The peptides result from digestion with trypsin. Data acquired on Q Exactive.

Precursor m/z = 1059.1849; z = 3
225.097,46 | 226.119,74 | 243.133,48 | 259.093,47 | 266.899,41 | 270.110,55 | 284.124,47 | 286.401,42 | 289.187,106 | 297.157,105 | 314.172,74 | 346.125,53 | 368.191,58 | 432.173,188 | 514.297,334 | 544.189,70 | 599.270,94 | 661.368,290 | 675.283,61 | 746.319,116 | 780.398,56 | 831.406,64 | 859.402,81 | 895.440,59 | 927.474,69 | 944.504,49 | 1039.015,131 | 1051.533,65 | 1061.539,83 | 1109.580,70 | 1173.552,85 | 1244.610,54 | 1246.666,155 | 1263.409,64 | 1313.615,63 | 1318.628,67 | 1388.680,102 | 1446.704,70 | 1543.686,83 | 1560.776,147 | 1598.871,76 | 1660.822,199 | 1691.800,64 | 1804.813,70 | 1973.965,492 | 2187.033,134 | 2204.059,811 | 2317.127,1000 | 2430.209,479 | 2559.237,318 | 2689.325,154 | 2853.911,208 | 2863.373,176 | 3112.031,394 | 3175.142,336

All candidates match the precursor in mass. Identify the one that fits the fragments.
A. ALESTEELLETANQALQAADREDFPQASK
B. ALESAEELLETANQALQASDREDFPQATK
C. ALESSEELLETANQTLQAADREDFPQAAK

C
Series b and y, matched ions: 1 for A, 1 for B and 16 for C.

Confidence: 99%
Annotation: y3+ = 289.187 | y5+ = 514.297 | y6+ = 661.368 | y9+ = 1061.539 | y12+ = 1318.628 | y13+ = 1446.704 | y14++ = 780.398 | y15+ = 1660.822 | y18+ = 1973.965 | y20+ = 2204.059 | y21+ = 2317.127 | y22+ = 2430.209 | y23+ = 2559.237 | b3+ = 314.172 | b7+ = 746.319 | b8+ = 859.402 | y20-NH3+ = 2187.033 | b6-H2O+ = 599.270 | a8+ = 831.406 | internal PQ = 226.119 | internal LE = 243.133 | internal EE = 259.093 | internal PQA = 297.157 | internal SEE = 346.125 | internal PQAA = 368.191